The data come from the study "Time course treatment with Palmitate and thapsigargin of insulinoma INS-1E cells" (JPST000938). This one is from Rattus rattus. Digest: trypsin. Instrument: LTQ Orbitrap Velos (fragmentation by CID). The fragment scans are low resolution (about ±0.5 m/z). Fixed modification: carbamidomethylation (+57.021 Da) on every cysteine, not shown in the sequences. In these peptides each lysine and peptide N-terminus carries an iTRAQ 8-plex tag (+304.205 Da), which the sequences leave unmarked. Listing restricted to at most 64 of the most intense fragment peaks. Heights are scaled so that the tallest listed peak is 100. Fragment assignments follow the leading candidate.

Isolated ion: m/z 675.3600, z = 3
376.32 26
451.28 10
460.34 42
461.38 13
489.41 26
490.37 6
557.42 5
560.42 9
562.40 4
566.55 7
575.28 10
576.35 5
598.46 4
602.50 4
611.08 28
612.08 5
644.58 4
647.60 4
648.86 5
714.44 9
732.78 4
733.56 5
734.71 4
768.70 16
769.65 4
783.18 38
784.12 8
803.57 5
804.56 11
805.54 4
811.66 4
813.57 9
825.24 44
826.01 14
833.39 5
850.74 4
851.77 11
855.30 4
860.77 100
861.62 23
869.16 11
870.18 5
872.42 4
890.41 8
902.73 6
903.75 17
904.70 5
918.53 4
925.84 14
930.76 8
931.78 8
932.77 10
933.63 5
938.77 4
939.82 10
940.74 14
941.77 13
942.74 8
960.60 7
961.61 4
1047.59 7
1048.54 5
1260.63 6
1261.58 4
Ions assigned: 460.34 (y4), 575.28 (y5 +D), 611.08 (y10^2), 768.70 (y13^2 +ADE), 825.24 (y14^2 +L), 376.32 (b1 +A), 560.42 (b3 +LA), 804.56 (b5 +DE), 918.53 (b6 +N), 1047.59 (b7 +E), 783.18 (b11^2), 833.39 (b12^2 +T), 869.16 (b13^2 +A), 925.84 (b14^2 +L), 557.42 (y5-H2O), 714.44 (y6-NH3), 960.60 (y8-NH3), 489.41 (b2 or y8^2), 805.54 (b5 iso1), 961.61 (y8-NH3 iso1), 1048.54 (b7 iso1)
Best match: ALADENEFVRDTALR
Confidence in the match: 99%
Other contenders: none in contention
PTMs: only the fixed ones
Formula: C80[13C]7H142N25[15N]O29
Theoretical neutral mass: 2023.0641 Da
Matched intensity: 45%
Order taken from the database: D4-E5, F8-R10